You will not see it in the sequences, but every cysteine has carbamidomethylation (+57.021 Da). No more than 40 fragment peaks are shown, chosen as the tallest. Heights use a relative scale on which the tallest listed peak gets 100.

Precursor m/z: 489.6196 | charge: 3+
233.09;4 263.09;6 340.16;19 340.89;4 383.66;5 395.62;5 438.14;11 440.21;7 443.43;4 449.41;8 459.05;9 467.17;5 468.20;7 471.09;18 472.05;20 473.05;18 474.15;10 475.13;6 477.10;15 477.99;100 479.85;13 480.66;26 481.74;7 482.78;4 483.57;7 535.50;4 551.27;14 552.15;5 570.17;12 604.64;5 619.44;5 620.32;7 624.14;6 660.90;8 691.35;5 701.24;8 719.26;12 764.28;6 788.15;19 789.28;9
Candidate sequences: {"KPVLIQSMYIFK": "99%"}
PTMs: none | Formula: C71H115N15O16S | Mass error: +0.2 ppm | Order taken from the database: K1-L4, Y9-K12
Ion assignments: 340.16 (b6++); 383.66 (b7++); 438.14 (b4); 449.41 (b8++); 459.05 (y7++); 551.27 (b5); 570.17 (y4); 660.90 (b11++ or y11-H2O++); 701.24 (y5); 788.15 (y6); 789.28 (y6 isotope)

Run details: Species: Ceratopteris richardii. Sample details: run type: fraction series; material: frond extract; extract: native extract, size exclusion chromatography. The protease here was trypsin. Acquisition was done on Orbitrap Fusion. Fragment masses are of low resolution, good to about 0.5 m/z.